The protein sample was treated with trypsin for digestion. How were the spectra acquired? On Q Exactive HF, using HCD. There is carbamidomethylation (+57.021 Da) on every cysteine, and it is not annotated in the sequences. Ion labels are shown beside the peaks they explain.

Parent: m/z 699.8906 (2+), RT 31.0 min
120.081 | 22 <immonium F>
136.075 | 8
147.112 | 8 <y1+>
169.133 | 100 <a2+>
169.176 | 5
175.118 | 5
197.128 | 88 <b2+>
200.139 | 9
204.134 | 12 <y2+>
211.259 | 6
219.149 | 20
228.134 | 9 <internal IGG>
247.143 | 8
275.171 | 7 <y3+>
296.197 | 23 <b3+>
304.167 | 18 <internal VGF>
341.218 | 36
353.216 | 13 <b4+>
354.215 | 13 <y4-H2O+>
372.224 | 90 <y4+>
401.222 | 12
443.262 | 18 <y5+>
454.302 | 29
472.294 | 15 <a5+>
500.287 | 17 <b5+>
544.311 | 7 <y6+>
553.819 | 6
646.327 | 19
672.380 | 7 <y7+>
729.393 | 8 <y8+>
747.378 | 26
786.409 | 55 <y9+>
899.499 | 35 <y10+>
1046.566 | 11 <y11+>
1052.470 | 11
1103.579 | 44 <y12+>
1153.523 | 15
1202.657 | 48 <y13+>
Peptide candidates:
1) PVVGFIGGQTAPAGK [very high]
Mods: none | Chemical formula: C64H103N17O18 | Precursor error: -0.0 ppm | Matched intensity: 76% | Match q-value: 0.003